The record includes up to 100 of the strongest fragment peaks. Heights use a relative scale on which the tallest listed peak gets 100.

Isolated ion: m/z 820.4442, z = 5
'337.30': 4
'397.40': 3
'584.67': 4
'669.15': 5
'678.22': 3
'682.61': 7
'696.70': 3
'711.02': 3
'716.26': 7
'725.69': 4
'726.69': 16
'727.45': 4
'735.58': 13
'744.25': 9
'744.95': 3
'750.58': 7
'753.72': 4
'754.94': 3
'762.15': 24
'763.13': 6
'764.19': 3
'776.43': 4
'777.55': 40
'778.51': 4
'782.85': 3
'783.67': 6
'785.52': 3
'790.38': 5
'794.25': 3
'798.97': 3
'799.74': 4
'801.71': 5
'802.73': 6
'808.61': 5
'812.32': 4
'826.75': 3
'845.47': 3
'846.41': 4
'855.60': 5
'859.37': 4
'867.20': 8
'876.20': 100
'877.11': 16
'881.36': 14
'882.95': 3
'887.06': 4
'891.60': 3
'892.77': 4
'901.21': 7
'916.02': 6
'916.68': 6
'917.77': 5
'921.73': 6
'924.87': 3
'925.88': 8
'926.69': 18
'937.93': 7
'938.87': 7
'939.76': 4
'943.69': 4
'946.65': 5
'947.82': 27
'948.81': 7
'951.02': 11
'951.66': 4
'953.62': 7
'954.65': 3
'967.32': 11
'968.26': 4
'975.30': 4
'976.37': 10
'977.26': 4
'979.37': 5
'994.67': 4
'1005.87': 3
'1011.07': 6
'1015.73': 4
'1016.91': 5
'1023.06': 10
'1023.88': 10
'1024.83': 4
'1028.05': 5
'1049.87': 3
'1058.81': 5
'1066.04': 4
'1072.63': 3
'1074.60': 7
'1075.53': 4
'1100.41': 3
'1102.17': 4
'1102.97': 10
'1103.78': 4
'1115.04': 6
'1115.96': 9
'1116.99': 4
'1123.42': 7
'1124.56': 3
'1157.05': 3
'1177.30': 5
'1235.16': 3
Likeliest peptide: ALIVTADANEAVALSARNIPGVTVVEAN(+0.98)GIN(+0.98)VLDVVNHEK
Conf.: 0.30
Alternative assignments: ALIVTADANEAVALSARNIPGVTVVEAN(+0.98)GINVLDVVN(+0.98)HEK [0.20]; ALIVTADANEAVALSARNIPGVTVVEANGIN(+0.98)VLDVVNHEK as its M+1 isotope [0.10]; ALIVTADANEAVALSARN(+0.98)IPGVTVVEAN(+0.98)GINVLDVVNHEK [0.05]
Neutral mass: 4097.185 Da
Identified fragments (best match):
* 397.40 = b(4)
* 876.20 = y(16)++
* 881.36 = y(25)-H2O+++
* 925.88 = y(17)++
* 947.82 = b(19)++
* 953.62 = y(8)
* 954.65 = y(8) isotope
* 976.37 = y(18)++
* 1102.97 = y(21)++

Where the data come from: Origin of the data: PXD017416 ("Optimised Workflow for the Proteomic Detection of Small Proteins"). The sample comes from Bacillus subtilis subsp. subtilis str. 168. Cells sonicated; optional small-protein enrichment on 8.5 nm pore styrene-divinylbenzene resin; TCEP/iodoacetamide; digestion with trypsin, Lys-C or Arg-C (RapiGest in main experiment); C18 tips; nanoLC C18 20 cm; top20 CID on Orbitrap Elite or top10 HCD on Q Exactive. Cleaved with trypsin. Fragmentation mode: CID. Expect fragment mass errors of up to 0.5 m/z.